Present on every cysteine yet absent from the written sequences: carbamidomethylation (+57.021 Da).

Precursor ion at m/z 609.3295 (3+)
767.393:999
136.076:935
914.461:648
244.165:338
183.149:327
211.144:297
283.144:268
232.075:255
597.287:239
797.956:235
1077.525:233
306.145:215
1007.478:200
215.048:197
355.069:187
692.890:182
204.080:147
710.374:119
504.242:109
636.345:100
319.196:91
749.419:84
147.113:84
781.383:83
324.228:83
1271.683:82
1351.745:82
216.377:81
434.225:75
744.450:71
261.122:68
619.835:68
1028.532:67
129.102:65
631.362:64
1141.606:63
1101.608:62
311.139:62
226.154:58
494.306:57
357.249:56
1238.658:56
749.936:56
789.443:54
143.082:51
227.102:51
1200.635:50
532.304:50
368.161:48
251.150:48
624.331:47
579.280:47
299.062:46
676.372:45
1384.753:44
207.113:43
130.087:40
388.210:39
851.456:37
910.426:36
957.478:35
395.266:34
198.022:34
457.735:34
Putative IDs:
- ACPLLANDNILHHLPK: 0.99
Mods: only the fixed ones
Molecular formula: C81H132N24O22S
Theoretical neutral mass: 1824.9669 Da
Precursor mass error: -0.1 ppm
Matched intensity: 26%
Bonds covered: 11 of 15
Species: Mus musculus
Precursor neutral mass: 1824.967 Da
Order not fixed by the main ion series: A1-C2, N7-I10
Interpreted peaks:
244.165 → y2
232.075 → b2
797.956 → y14^2
692.890 → y12^2
204.080 → a2
636.345 → y11^2
749.419 → y13^2
147.113 → y1
324.228 → int(PLL)
1271.683 → y11
744.450 → y6
129.102 → y1-H2O
631.362 → y5
226.154 → y2-H2O
494.306 → y4
357.249 → y3
789.443 → y14-NH3^2
1200.635 → y10
532.304 → y14^3
624.331 → int(PLLAND)
1384.753 → y12
130.087 → y1-NH3
388.210 → int(LHH)
395.266 → int(PLLA)

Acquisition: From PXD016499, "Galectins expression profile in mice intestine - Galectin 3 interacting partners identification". Biological source: Mus musculus. Sample details: strain: C57BL/6; material: jejunum enterocytes. Cleaved with trypsin. Fragmentation by HCD.